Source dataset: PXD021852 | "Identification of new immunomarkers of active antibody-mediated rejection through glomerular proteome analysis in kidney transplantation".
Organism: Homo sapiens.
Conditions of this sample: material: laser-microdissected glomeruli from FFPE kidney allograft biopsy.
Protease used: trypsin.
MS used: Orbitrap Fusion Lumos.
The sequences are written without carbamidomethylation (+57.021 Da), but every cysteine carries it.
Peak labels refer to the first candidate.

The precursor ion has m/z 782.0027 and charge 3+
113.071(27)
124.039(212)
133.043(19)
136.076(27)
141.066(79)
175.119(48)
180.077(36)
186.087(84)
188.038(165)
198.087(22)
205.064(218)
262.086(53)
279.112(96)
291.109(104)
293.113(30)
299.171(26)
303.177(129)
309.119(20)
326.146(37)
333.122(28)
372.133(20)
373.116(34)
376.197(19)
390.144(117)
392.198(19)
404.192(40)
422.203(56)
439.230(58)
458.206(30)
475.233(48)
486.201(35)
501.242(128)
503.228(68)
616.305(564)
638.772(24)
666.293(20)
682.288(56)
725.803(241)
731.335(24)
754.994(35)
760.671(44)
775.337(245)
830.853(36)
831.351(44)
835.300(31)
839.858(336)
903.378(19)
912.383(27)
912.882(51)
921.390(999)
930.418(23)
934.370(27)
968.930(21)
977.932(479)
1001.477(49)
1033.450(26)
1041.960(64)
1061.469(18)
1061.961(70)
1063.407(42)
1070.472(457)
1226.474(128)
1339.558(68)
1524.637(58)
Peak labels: 175.12 y1+, 303.18 y2+, 616.31 y5+, 731.34 y6+, 1001.48 y8+, 501.24 y8++, 638.77 y10++, 682.29 y11++, 725.80 y12++, 775.34 y13++, 839.86 y14++, 921.39 y15++, 977.93 y16++, 1041.96 y17++, 1070.47 y18++, 205.06 b2+, 262.09 b3+, 390.14 b4+, 503.23 b5+, 666.29 b6+, 830.85 y14-H2O++, 831.35 y14-NH3++, 912.38 y15-H2O++, 912.88 y15-NH3++, 968.93 y16-H2O++, 1033.45 y17-NH3++, 1061.47 y18-H2O++, 1061.96 y18-NH3++, 141.07 b2-CH4SO+, 198.09 b3-CH4SO+, 326.15 b4-CH4SO+, 372.13 b4-H2O+, 373.12 b4-NH3+, 439.23 b5-CH4SO+, 486.20 b5-NH3+, 475.23 a5+, 760.67 precursor-CH4SO+++, 186.09 internal GQ, 293.11 internal YE, 299.17 internal GQI, 333.12 internal M[Oxidation]GQ, 133.04 Imm-C(cam), 136.08 Imm-Y
Putative peptide: GM[Oxidation]GQIYEVSSCDNRDPSEQR
Posterior probability: 0.99
Elemental formula: C92H146N30O38S2
Calculated monoisotopic mass: 2342.9856 Da
Mass error: +0.3 ppm
Matched intensity: 81%
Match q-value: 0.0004
Protein match: Ferroxidase HEPHL1 (HEPHL1, Q6MZM0)
Measured neutral mass: 2342.986 Da